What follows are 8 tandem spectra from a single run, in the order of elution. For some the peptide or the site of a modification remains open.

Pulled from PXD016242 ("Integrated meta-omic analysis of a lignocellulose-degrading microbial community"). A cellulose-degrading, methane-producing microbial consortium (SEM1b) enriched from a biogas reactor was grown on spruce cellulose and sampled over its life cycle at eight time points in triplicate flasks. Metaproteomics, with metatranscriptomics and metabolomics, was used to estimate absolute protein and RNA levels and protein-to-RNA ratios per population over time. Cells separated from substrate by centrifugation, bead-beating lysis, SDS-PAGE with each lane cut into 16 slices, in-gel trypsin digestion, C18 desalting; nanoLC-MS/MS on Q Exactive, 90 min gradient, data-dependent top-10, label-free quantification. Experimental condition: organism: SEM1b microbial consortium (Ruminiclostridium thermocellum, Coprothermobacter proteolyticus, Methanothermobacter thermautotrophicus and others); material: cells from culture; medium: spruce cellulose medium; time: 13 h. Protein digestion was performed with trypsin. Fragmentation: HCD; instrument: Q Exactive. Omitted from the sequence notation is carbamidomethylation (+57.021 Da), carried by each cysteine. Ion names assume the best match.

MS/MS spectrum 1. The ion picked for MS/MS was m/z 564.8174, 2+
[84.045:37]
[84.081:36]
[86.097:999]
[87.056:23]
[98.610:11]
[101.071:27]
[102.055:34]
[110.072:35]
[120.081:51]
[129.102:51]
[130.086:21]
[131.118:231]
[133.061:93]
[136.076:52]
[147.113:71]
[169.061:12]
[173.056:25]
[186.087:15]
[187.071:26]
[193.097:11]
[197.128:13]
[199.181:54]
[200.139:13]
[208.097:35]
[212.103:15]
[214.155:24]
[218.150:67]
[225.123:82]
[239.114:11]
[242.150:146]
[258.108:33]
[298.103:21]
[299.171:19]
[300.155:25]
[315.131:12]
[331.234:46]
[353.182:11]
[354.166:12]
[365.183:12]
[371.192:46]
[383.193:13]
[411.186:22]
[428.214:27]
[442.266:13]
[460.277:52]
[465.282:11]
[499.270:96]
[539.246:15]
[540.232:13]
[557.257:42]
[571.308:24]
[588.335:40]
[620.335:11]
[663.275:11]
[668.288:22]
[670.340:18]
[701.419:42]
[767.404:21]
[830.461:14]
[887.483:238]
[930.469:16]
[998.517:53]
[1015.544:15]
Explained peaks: [(86.097, "immonium L/I"), (887.483, "y8"), (242.150, "b2"), (499.270, "y9-H2O²⁺"), (225.123, "b2-NH3"), (147.113, "y1"), (218.150, "y2"), (998.517, "y9-NH3"), (460.277, "y4"), (129.102, "y1-H2O"), (331.234, "y3"), (371.192, "ELQ internal"), (701.419, "y6"), (588.335, "y5"), (84.045, "immonium E-H2O"), (84.081, "immonium K-NH3"), (102.055, "immonium E"), (258.108, "QE internal"), (101.071, "immonium Q"), (428.214, "b4"), (187.071, "GE internal"), (300.155, "GEL internal"), (571.308, "y5-NH3"), (214.155, "a2"), (411.186, "b4-NH3"), (130.086, "y1-NH3"), (299.171, "b3"), (186.087, "QG internal"), (1015.544, "y9"), (830.461, "y7"), (200.139, "y2-H2O"), (442.266, "y4-H2O"), (169.061, "GE-H2O internal"), (315.131, "QGE internal"), (353.182, "ELQ-H2O internal")]
Candidate: IQGELQEIAK - 99%

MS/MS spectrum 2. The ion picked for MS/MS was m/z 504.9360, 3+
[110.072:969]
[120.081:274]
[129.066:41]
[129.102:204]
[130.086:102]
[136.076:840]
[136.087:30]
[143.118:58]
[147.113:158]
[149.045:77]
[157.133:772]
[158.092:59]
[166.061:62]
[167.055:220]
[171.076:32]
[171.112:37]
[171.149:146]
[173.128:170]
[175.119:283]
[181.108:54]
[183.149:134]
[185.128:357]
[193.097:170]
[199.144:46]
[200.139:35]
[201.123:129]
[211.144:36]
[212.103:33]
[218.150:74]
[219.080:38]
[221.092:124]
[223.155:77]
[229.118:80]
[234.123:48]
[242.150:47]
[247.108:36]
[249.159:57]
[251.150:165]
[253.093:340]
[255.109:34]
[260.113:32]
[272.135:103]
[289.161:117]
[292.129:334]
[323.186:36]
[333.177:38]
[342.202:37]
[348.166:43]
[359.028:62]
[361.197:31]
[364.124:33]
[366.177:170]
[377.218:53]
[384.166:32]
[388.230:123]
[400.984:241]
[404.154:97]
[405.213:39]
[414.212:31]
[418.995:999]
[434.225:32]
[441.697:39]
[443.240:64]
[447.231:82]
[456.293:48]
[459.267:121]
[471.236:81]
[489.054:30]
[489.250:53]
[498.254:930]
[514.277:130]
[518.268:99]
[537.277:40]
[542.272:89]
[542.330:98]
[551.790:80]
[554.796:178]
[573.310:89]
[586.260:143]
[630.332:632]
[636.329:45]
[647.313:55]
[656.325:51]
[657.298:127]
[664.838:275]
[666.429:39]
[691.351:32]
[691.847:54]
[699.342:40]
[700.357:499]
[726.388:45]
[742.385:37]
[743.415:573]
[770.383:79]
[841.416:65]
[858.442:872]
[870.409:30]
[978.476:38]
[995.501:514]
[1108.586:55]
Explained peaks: [(110.072, "immonium H"), (498.254, "y9²⁺"), (858.442, "y8"), (136.076, "immonium Y"), (157.133, "a2"), (630.332, "y6"), (743.415, "y7"), (995.501, "y9"), (700.357, "y13²⁺"), (185.128, "b2"), (253.093, "HD internal"), (292.129, "AGY internal"), (175.119, "y1"), (664.838, "y12²⁺"), (554.796, "y10²⁺"), (193.097, "GY-CO internal"), (366.177, "LHD internal"), (251.150, "LH internal"), (201.123, "DI-CO internal"), (221.092, "GY internal"), (388.230, "y3"), (459.267, "y4"), (289.161, "y2"), (272.135, "y2-NH3"), (573.310, "y5"), (471.236, "GYLH internal"), (229.118, "DI internal"), (770.383, "b7"), (223.155, "LH-CO internal"), (841.416, "y8-NH3"), (158.092, "y1-NH3"), (143.118, "IG-CO internal"), (1108.586, "y10"), (691.847, "y13-NH3²⁺"), (377.218, "a4"), (489.250, "y9-H2O²⁺"), (656.325, "y12-NH3²⁺"), (242.150, "b3"), (636.329, "y11²⁺"), (726.388, "y7-NH3"), (129.066, "AG internal"), (405.213, "b4"), (978.476, "y9-NH3"), (742.385, "a7"), (171.112, "IG internal"), (691.351, "y13-H2O²⁺"), (414.212, "YLH internal")]
Candidate: IAGYLHDIGNAVNR - 99%

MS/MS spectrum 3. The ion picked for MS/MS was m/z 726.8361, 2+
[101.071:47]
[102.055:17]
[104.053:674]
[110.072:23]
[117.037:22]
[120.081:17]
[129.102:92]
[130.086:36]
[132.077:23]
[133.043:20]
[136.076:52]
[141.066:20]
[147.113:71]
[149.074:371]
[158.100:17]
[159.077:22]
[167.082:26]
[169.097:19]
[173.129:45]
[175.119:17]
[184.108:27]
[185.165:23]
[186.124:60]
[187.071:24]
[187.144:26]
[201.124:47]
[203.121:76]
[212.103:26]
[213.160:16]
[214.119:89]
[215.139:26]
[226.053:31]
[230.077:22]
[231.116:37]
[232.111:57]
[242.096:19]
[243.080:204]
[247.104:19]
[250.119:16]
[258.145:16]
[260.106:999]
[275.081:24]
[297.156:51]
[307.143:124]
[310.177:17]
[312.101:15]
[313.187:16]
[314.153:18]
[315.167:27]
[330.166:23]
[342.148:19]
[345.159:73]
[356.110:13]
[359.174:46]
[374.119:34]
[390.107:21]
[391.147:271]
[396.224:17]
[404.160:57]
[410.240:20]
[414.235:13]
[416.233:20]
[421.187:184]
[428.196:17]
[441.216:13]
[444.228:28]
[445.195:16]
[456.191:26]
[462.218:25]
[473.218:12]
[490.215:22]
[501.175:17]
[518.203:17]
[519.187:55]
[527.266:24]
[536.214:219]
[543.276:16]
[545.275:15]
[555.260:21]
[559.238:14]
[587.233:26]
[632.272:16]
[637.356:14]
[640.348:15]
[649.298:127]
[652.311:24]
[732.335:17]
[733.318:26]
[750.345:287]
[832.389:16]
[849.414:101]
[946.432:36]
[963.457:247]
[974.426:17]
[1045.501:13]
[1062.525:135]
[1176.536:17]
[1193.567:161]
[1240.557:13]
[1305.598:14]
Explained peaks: [(260.106, "b2"), (104.053, "immonium M"), (750.345, "y6"), (391.147, "b3"), (963.457, "y8"), (536.214, "y4"), (243.080, "b2-NH3"), (421.187, "y3"), (1193.567, "y10"), (1062.525, "y9"), (649.298, "y5"), (307.143, "y2"), (849.414, "y7"), (129.102, "y1-H2O"), (214.119, "VN internal"), (203.121, "MV-CO internal"), (345.159, "MVN internal"), (147.113, "y1"), (186.124, "VN-CO internal"), (404.160, "y3-NH3"), (232.111, "a2"), (519.187, "y4-NH3"), (297.156, "NVT-H2O internal"), (101.071, "immonium Q"), (201.124, "VT internal"), (359.174, "QMV internal"), (173.129, "VT-CO internal"), (231.116, "MV internal"), (946.432, "y8-NH3"), (130.086, "y1-NH3"), (374.119, "b3-NH3"), (444.228, "MVNV internal"), (315.167, "NVT internal"), (587.233, "b5-NH3"), (733.318, "y6-NH3"), (215.139, "TI internal"), (187.144, "TI-CO internal"), (462.218, "a4"), (652.311, "y11-H2O²⁺"), (275.081, "NC internal"), (330.166, "TID internal"), (490.215, "b4"), (230.077, "DN internal"), (390.107, "DNC internal"), (133.043, "immonium C(cam)"), (242.096, "b2-H2O"), (518.203, "y4-H2O"), (732.335, "y6-H2O"), (1176.536, "y10-NH3"), (632.272, "y5-NH3"), (832.389, "y7-NH3"), (313.187, "VNV internal"), (414.235, "VNVT internal"), (1045.501, "y9-NH3"), (473.218, "QMVN internal")]
Candidate: MQMVNVTIDNCK - 99%

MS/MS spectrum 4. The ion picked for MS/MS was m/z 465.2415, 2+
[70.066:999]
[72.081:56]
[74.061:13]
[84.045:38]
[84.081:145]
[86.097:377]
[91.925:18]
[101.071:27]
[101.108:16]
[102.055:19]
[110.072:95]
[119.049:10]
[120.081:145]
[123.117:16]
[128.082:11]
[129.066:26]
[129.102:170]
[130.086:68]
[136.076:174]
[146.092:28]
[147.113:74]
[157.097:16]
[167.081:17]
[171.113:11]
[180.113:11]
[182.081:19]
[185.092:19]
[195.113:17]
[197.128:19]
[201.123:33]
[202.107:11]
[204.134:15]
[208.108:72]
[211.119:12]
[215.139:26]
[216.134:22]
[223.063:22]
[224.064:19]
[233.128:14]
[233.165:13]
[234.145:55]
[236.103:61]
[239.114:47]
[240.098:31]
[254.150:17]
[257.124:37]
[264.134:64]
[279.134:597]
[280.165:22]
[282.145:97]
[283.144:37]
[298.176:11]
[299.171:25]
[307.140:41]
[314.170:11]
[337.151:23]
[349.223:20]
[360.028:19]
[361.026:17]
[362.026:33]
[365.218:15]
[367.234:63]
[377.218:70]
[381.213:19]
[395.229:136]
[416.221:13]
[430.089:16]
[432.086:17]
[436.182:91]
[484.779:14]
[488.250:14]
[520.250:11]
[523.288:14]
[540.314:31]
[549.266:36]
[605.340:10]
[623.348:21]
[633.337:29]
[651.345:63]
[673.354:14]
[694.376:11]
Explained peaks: [(70.066, "immonium P"), (279.134, "y2"), (86.097, "immonium L/I"), (136.076, "immonium Y"), (395.229, "PPSL internal"), (282.145, "PPS internal"), (264.134, "PPS-H2O internal"), (651.345, "b6"), (239.114, "b2-H2O"), (84.045, "immonium Q-NH3"), (257.124, "b2"), (201.123, "SL internal"), (240.098, "b2-NH3"), (633.337, "b6-H2O"), (101.071, "a1"), (337.151, "b3-NH3"), (280.165, "PSL-H2O internal"), (623.348, "a6"), (182.081, "y1"), (185.092, "PS internal"), (195.113, "PP internal"), (167.081, "PS-H2O internal"), (157.097, "PS-CO internal"), (673.354, "y6"), (520.250, "b5-H2O"), (298.176, "PSL internal")]
Candidate: QQPPSLPY - 80%

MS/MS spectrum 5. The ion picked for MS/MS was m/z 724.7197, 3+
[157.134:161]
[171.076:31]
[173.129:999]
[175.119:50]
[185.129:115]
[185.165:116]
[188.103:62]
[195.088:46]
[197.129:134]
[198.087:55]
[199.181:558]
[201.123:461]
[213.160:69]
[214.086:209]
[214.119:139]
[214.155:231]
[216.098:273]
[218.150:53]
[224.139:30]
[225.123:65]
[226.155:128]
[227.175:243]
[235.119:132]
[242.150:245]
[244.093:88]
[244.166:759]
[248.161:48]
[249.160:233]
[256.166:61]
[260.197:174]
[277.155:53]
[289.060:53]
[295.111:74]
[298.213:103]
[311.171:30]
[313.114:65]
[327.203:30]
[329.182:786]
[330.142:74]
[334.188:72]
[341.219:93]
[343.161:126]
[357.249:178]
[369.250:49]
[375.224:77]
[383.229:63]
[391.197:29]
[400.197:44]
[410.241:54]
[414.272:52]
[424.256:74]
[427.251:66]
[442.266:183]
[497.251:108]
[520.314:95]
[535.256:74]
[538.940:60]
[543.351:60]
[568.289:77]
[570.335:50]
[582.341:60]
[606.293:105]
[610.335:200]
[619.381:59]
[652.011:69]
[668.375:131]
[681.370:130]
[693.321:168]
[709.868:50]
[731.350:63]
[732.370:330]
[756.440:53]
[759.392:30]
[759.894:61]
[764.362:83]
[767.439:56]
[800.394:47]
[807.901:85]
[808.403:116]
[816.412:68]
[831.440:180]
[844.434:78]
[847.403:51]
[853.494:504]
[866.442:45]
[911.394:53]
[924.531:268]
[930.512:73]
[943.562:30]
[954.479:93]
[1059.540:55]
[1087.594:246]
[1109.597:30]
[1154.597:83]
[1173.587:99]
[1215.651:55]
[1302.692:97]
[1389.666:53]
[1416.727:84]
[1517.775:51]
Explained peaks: [(173.129, "a2"), (329.182, "b3"), (244.166, "y2"), (853.494, "y7"), (201.123, "b2"), (924.531, "y8"), (1087.594, "y9"), (610.335, "PHVYL internal"), (442.266, "b4"), (357.249, "y3"), (226.155, "y2-H2O"), (808.403, "y14-NH3²⁺ iso1"), (497.251, "PHVY internal"), (1302.692, "y11"), (520.314, "y4"), (341.219, "QLV internal"), (807.901, "y14-NH3²⁺"), (330.142, "NTN internal"), (424.256, "b4-H2O"), (334.188, "PHV internal"), (816.412, "y14²⁺"), (427.251, "y7²⁺"), (619.381, "y5"), (1215.651, "y10"), (414.272, "a4"), (1517.775, "y13"), (400.197, "HVY internal"), (759.392, "y13²⁺"), (327.203, "LVN internal"), (311.171, "b3-H2O")]
Candidate: SIQLVNTNSQYAPHVYLPK - 99%

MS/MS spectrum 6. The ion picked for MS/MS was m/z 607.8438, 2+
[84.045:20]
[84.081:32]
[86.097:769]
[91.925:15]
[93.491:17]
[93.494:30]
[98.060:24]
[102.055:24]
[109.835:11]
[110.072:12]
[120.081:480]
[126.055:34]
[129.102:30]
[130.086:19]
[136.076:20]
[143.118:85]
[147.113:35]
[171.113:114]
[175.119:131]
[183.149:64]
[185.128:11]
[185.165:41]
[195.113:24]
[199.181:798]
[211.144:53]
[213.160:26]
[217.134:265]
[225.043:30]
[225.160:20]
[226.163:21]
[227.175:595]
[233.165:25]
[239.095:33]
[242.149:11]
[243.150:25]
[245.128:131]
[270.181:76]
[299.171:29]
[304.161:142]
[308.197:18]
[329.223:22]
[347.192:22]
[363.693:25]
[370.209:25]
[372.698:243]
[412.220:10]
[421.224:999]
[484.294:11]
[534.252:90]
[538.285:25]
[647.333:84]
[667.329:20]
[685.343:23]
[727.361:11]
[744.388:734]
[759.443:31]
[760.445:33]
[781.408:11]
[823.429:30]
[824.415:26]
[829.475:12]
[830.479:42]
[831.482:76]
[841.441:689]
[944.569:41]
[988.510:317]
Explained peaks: [(421.224, "y7²⁺"), (199.181, "a2"), (86.097, "immonium L/I"), (744.388, "y6"), (841.441, "y7"), (227.175, "b2"), (120.081, "immonium F"), (988.510, "y8"), (217.134, "FP-CO internal"), (372.698, "y6²⁺"), (304.161, "y2"), (175.119, "y1"), (245.128, "FP internal"), (534.252, "y4"), (647.333, "y5"), (183.149, "PL-CO internal"), (211.144, "PL internal"), (823.429, "y7-H2O"), (824.415, "y7-NH3"), (363.693, "y6-H2O²⁺"), (538.285, "PPLTE internal"), (195.113, "PP internal"), (102.055, "immonium E"), (667.329, "PPLTEE internal"), (84.045, "immonium E-H2O"), (308.197, "PPL internal"), (727.361, "y6-NH3"), (412.220, "y7-H2O²⁺")]
Candidate: LIFPPLTEER - 99%

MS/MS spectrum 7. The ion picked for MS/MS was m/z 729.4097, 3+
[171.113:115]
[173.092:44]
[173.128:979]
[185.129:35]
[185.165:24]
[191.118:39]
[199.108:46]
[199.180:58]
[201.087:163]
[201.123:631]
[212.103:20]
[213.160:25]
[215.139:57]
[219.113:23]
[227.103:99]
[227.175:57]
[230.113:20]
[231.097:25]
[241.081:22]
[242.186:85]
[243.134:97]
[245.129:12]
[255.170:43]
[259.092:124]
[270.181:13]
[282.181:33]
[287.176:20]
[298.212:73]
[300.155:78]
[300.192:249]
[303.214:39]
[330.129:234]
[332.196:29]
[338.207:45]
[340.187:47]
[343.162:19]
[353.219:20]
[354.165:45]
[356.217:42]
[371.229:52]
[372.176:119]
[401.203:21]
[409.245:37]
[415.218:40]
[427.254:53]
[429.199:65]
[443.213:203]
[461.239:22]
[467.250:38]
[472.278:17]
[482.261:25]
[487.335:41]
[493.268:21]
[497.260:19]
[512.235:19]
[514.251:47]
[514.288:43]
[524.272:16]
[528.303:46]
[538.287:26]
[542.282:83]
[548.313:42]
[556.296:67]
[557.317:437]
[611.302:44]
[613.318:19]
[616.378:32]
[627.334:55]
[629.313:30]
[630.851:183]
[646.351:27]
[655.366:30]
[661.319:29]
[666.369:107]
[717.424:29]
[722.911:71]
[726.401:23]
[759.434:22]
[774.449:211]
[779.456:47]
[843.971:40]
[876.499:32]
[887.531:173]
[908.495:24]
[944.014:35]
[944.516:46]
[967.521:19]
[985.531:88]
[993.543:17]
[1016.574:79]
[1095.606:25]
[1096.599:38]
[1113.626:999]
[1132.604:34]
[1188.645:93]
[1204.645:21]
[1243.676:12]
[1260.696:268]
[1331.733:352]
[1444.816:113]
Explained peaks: [(1113.626, "y10"), (173.128, "a2"), (201.123, "b2"), (557.317, "y10²⁺"), (1331.733, "y12"), (1260.696, "y11"), (300.192, "b3"), (330.129, "AEE internal"), (774.449, "y7"), (443.213, "AEEL internal"), (630.851, "y11²⁺"), (887.531, "y8"), (201.087, "AE internal"), (259.092, "EE internal"), (372.176, "EEL internal"), (171.113, "VA internal"), (1444.816, "y13"), (666.369, "y12²⁺"), (227.103, "PE internal"), (243.134, "EL internal"), (1016.574, "y9"), (300.155, "VAE internal"), (298.212, "LIA internal"), (722.911, "y13²⁺"), (429.199, "VAEE internal"), (199.180, "LI-CO internal"), (215.139, "EL-CO internal"), (227.175, "LI internal"), (427.254, "ELIA internal"), (371.229, "b4"), (779.456, "y14²⁺"), (340.187, "PEL internal"), (944.516, "y17²⁺ iso1"), (199.108, "PE-CO internal"), (338.207, "ELI-H2O internal"), (354.165, "EEL-H2O internal"), (173.092, "AE-CO internal"), (611.302, "b6-H2O"), (356.217, "ELI internal"), (548.313, "y10-H2O²⁺"), (487.335, "y4"), (843.971, "y15²⁺"), (415.218, "TEAI internal"), (303.214, "y2"), (191.118, "AF-CO internal"), (1096.599, "y10-NH3"), (944.014, "y17²⁺"), (185.129, "IA internal"), (282.181, "b3-H2O"), (616.378, "y5"), (629.313, "b6"), (717.424, "y6"), (332.196, "IAF internal"), (1095.606, "y10-H2O"), (213.160, "IV internal"), (482.261, "b5-H2O"), (231.097, "TE internal"), (908.495, "y16²⁺"), (185.165, "IV-CO internal"), (219.113, "AF internal"), (241.081, "EE-H2O internal"), (401.203, "ELGT internal"), (353.219, "b4-H2O"), (993.543, "y18²⁺"), (245.129, "FP internal"), (1243.676, "y11-NH3")]
Candidate: SIVAEELIAFPELGTEAIRK - 99%

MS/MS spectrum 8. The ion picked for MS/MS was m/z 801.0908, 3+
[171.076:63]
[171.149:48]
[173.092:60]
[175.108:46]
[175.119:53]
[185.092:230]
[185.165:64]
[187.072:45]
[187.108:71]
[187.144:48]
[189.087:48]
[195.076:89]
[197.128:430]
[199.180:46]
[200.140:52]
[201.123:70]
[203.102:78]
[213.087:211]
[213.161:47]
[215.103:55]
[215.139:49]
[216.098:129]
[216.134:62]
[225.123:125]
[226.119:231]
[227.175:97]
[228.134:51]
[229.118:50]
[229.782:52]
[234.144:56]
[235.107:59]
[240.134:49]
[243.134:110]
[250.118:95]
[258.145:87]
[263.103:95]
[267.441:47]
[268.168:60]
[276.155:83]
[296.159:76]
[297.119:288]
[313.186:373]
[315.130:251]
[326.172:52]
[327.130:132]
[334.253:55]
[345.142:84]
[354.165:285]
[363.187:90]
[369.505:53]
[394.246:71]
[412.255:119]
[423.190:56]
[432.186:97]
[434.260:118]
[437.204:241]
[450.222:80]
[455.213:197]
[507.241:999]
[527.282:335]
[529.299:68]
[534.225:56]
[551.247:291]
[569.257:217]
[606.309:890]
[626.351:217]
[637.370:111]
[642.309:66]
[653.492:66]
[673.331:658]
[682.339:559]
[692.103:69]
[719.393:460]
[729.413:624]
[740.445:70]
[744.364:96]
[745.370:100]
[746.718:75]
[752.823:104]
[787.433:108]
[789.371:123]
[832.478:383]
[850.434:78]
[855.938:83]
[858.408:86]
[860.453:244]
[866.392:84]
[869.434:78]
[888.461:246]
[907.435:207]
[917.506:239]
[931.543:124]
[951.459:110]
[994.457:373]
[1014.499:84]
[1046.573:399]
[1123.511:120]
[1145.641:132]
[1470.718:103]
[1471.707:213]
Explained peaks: [(507.241, "y5"), (606.309, "y6"), (729.413, "y14²⁺"), (682.339, "b6"), (719.393, "y7"), (197.128, "a2"), (1046.573, "y10"), (832.478, "y8"), (313.186, "PSK internal"), (527.282, "PSKVD internal"), (551.247, "b5-H2O"), (354.165, "b3"), (860.453, "y16²⁺"), (437.204, "b4-H2O"), (185.092, "PS internal"), (626.351, "PSKVDV internal"), (569.257, "b5"), (213.087, "DP internal"), (455.213, "b4"), (327.130, "ETN-H2O internal"), (1145.641, "y11"), (216.098, "TN internal"), (225.123, "b2"), (931.543, "y9"), (412.255, "PSKV internal"), (637.370, "y12²⁺"), (243.134, "IE internal"), (1470.718, "b13"), (227.175, "LL internal"), (263.103, "FD internal"), (363.187, "y3"), (258.145, "y2-H2O"), (345.142, "ETN internal"), (276.155, "y2"), (450.222, "y4"), (187.108, "VD-CO internal"), (185.165, "VL-CO internal"), (216.134, "SK internal"), (173.092, "y3-H2O²⁺"), (235.107, "FD-CO internal"), (215.103, "VD internal"), (326.172, "a3"), (200.140, "NI-CO internal"), (228.134, "NI internal"), (215.139, "IE-CO internal"), (213.161, "VL internal"), (199.180, "LL-CO internal")]
Candidate: [Gln->pyro-Glu]-QIETNIFDPSKVDVLLVGSSEK - 99%